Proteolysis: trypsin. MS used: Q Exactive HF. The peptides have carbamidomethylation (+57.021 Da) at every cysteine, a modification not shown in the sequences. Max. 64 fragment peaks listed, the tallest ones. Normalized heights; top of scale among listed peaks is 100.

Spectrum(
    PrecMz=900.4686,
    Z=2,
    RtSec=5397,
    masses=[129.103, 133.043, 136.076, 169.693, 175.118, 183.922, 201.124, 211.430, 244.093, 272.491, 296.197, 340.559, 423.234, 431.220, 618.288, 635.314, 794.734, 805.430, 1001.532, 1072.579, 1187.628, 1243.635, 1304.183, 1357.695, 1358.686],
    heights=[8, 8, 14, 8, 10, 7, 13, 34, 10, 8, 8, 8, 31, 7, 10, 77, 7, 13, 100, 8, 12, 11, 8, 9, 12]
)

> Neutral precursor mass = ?
That works out to 1798.923 Da: (m/z − 1.00728) × 2.

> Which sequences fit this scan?
LSIENGNAPVAVPDFTR (0.99)

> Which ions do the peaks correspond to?
  175.118 y1 +R
  423.234 y3 +FT
  635.314 y5 +PD
  805.430 y7 +AV
  1001.532 y9 +PV
  1072.579 y10 +A
  1243.635 y12 +GN
  1357.695 y13 +N
  201.124 b2 +LS
  618.288 y5-NH3
  296.197 b3-H2O
  244.093 int EN

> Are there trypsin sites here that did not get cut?
It has none.